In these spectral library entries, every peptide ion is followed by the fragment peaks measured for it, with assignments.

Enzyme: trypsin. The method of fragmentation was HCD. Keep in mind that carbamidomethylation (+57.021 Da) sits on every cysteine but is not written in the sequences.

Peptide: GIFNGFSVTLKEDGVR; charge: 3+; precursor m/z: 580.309
103.055 (3)
110.072 (8)
120.081 (100) imm(F)
129.102 (12)
136.076 (7)
143.118 (72) a2
147.113 (2)
157.134 (6)
159.092 (2)
159.113 (3)
171.113 (13) b2
172.072 (6) internal-NG
175.119 (17) y1
177.102 (5) internal-GF-CO
187.144 (2) internal-TL-CO
199.108 (2)
200.140 (2)
205.098 (2) internal-GF
215.139 (8) internal-TL
217.098 (8) internal-FS-H2O
227.103 (2)
233.165 (2)
234.124 (3) internal-FN-CO
235.108 (3) internal-FS
243.134 (3)
245.092 (6)
262.119 (8) internal-FN
269.873 (2)
274.118 (9) internal-GFS-H2O
292.130 (3) internal-GFS
300.156 (2)
302.114 (2)
319.140 (15) internal-FNG
331.209 (30) y3
421.185 (10)
446.236 (8) y4
459.254 (9) y8^2
487.324 (2)
552.307 (10) y10^2
575.277 (17) y5
586.390 (5)
608.274 (3)
654.352 (13) y12^2
694.354 (2)
702.859 (3) y13-NH3^2
703.373 (31) y6
711.372 (6) y13^2
716.380 (2)
755.595 (5)
768.363 (7)
784.910 (3) y14^2
785.409 (3) y14^2 13C
787.417 (5)
804.465 (12)
816.456 (17) y7
864.496 (2)
900.495 (3)
917.504 (39) y8
971.539 (2)
977.492 (2)
1016.570 (11) y9
1103.605 (23) y10
1307.700 (2) y12
1308.692 (4)
Chance of being right: 0.99

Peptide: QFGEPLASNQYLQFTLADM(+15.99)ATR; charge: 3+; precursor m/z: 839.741
101.071 (16) a1
120.081 (30) imm(F)
136.076 (100) imm(Y)
175.119 (25) y1
183.149 (22)
187.072 (55) internal-GE
231.113 (27)
242.150 (21) internal-LQ
243.109 (14) internal-NQ
248.140 (29) a2
249.160 (13)
259.108 (13) b2-NH3
260.197 (19)
270.181 (20)
276.135 (24) b2
276.167 (17) y2
282.182 (15) internal-PLA
330.141 (17) internal-SNQ
334.177 (15)
347.204 (16) y3
359.172 (15)
372.228 (12)
405.250 (13)
407.266 (45)
430.241 (36) y4-CH4SO
433.244 (20) internal-FTLA
444.188 (35) b4-H2O
445.168 (15) b4-NH3
462.199 (33) b4
481.245 (39)
494.240 (32) y4
535.291 (17)
545.270 (26) y5-CH4SO
552.319 (41)
570.329 (23)
580.313 (50)
609.265 (44) y5
611.315 (28) internal-PLASNQ
616.306 (53) y6-CH4SO
665.402 (16)
672.335 (22) b6
680.304 (85) y6
693.398 (17)
725.362 (14) b7-H2O
729.391 (37) y7-CH4SO
743.373 (34) b7
774.378 (15)
793.388 (49) y7
830.438 (59) y8-CH4SO
889.451 (13)
894.435 (68) y8
977.506 (51) y9-CH4SO
1041.503 (63) y9
1054.496 (13) b10-H2O
1055.486 (21) b10-NH3
1072.507 (32) b10
1088.543 (12)
1105.565 (39) y10-CH4SO
1152.545 (13) y10-NH3
1169.566 (35) y10
1218.673 (17)
1222.624 (13)
1235.570 (16) b11
1282.651 (19) y11
Chance of being right: 0.99

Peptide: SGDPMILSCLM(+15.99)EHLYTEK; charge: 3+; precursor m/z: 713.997
101.071 (10)
110.071 (13) imm(H)
115.087 (6)
117.066 (17) a2
120.081 (21)
129.102 (32) y1-H2O
130.086 (23) y1-NH3
136.076 (20) imm(Y)
145.061 (31) b2
147.113 (36) y1
153.102 (50)
173.128 (10)
175.119 (11)
185.092 (18)
187.144 (14)
188.103 (11)
199.181 (17)
201.106 (73)
201.123 (12)
213.087 (13)
213.524 (66)
213.537 (23)
215.139 (10)
217.137 (19)
227.175 (14)
229.100 (100)
230.114 (6)
240.134 (6)
245.132 (16)
248.069 (11)
258.144 (11) y2-H2O
260.088 (40) b3
270.145 (10)
276.155 (15) y2
298.103 (9)
342.184 (49) internal-PMI
344.127 (11) internal-DPM
357.140 (13) b4
361.154 (11) internal-LSC
377.203 (32) y3
488.182 (14) b5
540.266 (28) y4
570.289 (9)
574.356 (6)
601.265 (12) b6
653.348 (19) y5
670.302 (9) y10^2
681.821 (23)
738.364 (18) y12-CH4SO^2
770.360 (28) y12^2
790.409 (20) y6
795.403 (11)
826.903 (13) y13^2
887.372 (14)
892.431 (8) y14^2
896.493 (15)
919.450 (16) y7
1002.492 (17) y8-CH4SO
1066.487 (13) y8
1115.574 (15) y9-CH4SO
1179.572 (6) y9
1180.575 (11)
1362.634 (14) y11-CH4SO
1426.626 (20) y11
Chance of being right: 0.99

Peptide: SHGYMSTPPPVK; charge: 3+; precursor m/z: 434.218
104.053 (13) imm(M)
110.072 (53) imm(H)
120.081 (62)
125.071 (10)
126.055 (10)
129.066 (12)
129.103 (36) y1-H2O
130.087 (21) y1-NH3
131.118 (10)
136.076 (20) imm(Y)
145.097 (20)
147.113 (30) y1
156.077 (19)
169.134 (19)
173.093 (10)
175.119 (36)
193.098 (7)
195.088 (10)
195.113 (10)
196.145 (51)
197.129 (46)
208.072 (8)
214.155 (25)
222.124 (8)
224.140 (11)
225.099 (50) b2
225.124 (11)
227.115 (9)
228.106 (7)
232.141 (11)
234.145 (11)
242.150 (8)
246.182 (8) y2
250.617 (12)
257.140 (7)
258.145 (9)
269.174 (17) y5^2
282.120 (38) b3
285.136 (7)
294.182 (8) internal-PPV
312.192 (19)
343.234 (37) y3
351.203 (8)
374.240 (9)
379.198 (8)
391.234 (9) internal-PPPV
392.171 (17)
399.174 (21)
409.247 (7)
416.263 (9)
417.189 (19) a4
422.276 (10) y4-H2O
425.205 (12)
440.287 (100) y4
445.184 (36) b4
473.309 (10)
479.204 (50)
537.341 (68) y5
576.225 (16) b5
608.283 (8)
626.273 (84)
628.341 (41)
645.246 (19) b6-H2O
696.357 (11)
Chance of being right: 0.99

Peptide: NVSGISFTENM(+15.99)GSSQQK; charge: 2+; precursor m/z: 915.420
129.102 (6) y1-H2O
138.055 (23)
141.102 (8)
147.113 (8) y1
168.066 (9)
169.097 (10)
175.119 (6)
186.124 (100) a2
197.092 (7) b2-NH3
204.087 (11)
213.877 (48)
213.890 (5)
214.119 (79) b2
226.119 (3)
230.150 (10)
240.134 (5)
254.113 (7)
258.145 (19) y2-NH3
275.172 (9) y2
282.181 (8)
283.140 (7) b3-H2O
284.125 (3) b3-NH3
301.150 (12) b3
323.134 (3)
327.166 (8)
340.162 (33) b4-H2O
345.178 (11) internal-SGIS
358.172 (27) b4
372.188 (3)
385.219 (6) y3-H2O
386.203 (3) y3-NH3
403.231 (3) y3
426.235 (9)
443.260 (17) a5
454.229 (6) b5-NH3
471.256 (12) b5
474.236 (3)
490.261 (18) y4
558.288 (3) b6
577.293 (3) y5
634.315 (26) y6
717.350 (9) y7-CH4SO
781.351 (10) y7
814.369 (3)
831.398 (13) y8-CH4SO
895.396 (21) y8
942.429 (3)
960.436 (7) y9-CH4SO
1024.436 (20) y9
1061.488 (22) y10-CH4SO
1107.472 (3) y10-H2O
1125.486 (30) y10
1208.553 (15) y11-CH4SO
1272.549 (18) y11
1277.575 (3)
1278.578 (3)
1295.590 (34) y12-CH4SO
1341.568 (7) y12-H2O
1342.568 (8) y12-NH3
1359.585 (47) y12
1465.698 (7) y14-CH4SO
1529.696 (6) y14
1552.714 (9) y15-CH4SO
1616.714 (10) y15
Chance of being right: 0.99